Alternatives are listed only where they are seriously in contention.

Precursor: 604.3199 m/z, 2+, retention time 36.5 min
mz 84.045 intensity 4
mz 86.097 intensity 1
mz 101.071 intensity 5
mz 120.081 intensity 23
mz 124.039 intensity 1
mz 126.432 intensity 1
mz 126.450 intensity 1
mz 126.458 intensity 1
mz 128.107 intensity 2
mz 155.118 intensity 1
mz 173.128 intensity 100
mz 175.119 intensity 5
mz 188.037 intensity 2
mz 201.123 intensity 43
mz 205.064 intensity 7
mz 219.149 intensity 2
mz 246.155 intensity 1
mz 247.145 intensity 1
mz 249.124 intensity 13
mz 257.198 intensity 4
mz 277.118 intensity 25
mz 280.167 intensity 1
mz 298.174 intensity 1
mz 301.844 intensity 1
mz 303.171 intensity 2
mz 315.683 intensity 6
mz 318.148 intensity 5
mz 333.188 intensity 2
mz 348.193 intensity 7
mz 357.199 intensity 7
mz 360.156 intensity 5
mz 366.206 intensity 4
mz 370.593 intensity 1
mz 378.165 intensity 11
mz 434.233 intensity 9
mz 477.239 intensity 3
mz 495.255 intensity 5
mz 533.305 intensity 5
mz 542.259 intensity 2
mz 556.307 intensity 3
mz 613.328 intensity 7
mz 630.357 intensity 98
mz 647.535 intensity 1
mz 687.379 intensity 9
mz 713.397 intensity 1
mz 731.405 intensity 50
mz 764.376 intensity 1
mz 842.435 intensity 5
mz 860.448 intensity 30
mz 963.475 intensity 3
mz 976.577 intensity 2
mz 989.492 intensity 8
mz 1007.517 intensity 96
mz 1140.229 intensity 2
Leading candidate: TVFETPVTSAR - 99%
Modified residues: none; Calculated mass: 1206.6245 Da; Precursor error: +0.7 ppm; Intensity explained: 90%; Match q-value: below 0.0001; Taxon: Sordaria macrospora; Precursor neutral mass: 1206.625 Da; Order not fixed by the main ion series: T1-V2
Peak annotations: immonium E-H2O (84.045), immonium F (120.081), a2 (173.128), y1 (175.119), b2 (201.123), internal VF-CO (219.149), y2 (246.155), internal VF (247.145), internal FE-CO (249.124), internal FE (277.118), internal TPV-H2O (280.167), internal TPV (298.174), y6++ (315.683), y3 (333.188), b3 (348.193), y7-H2O++ (357.199), internal FET-H2O (360.156), y7++ (366.206), internal FET (378.165), y4 (434.233), b4 (477.239), y9-H2O++ (495.255), y5 (533.305), y6-NH3 (613.328), y6 (630.357), y7-H2O (713.397), y7 (731.405), y8-H2O (842.435), y8 (860.448), y9 (1007.517)

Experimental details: The sample was sourced from Sordaria macrospora. Conditions of this sample: strain: R19027 (wild type); genotype: wild type; genome: PRJNA391581; material: mycelium; time: 7 days; medium: BMM liquid medium; method: trypsin digestion, pH 8. Proteins were subjected to digestion with trypsin.